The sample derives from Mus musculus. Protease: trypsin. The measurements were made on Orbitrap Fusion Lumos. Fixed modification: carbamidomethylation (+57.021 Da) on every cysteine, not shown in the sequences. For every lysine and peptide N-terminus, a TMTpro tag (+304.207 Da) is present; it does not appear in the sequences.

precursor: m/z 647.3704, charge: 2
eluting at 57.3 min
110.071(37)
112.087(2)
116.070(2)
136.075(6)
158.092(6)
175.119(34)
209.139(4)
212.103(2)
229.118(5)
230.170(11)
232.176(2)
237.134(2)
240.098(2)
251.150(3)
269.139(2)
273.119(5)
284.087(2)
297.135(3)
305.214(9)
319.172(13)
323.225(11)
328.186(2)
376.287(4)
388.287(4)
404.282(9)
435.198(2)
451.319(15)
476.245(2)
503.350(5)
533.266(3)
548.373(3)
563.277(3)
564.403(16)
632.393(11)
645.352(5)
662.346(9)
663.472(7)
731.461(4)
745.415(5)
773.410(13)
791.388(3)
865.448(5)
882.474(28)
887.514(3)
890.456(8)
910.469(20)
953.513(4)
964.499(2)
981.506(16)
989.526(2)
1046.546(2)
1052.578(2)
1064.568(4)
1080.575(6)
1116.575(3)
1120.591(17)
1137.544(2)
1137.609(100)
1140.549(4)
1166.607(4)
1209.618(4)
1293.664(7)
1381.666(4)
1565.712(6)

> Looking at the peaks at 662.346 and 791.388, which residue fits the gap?
gap=129.042; residue=glutamate (E); residue mass=129.043

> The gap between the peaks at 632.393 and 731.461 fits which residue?
Gap: 99.068 | Match: valine (V) | Residue mass: 99.068

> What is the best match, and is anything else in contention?
VVEVSSVDR
Match confidence: 99%

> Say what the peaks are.
112.087 -> immonium R-NH3, 158.092 -> y1-NH3+, 175.119 -> y1+, 273.119 -> y2-NH3+, 305.214 -> whole tag, 376.287 -> a1+, 404.282 -> b1+, 476.245 -> y4+, 503.350 -> b2+, 563.277 -> y5+, 632.393 -> b3+, 662.346 -> y6+, 731.461 -> b4+, 791.388 -> y7+, 887.514 -> b6-H2O+, 890.456 -> y8+

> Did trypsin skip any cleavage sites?
No, none.

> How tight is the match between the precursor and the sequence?
A theoretical m/z of 647.3703 puts the error at +0.1 ppm.

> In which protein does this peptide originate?
Guanine nucleotide-binding protein-like 3-like protein (Gnl3l, Q6PGG6), residues 509 to 517.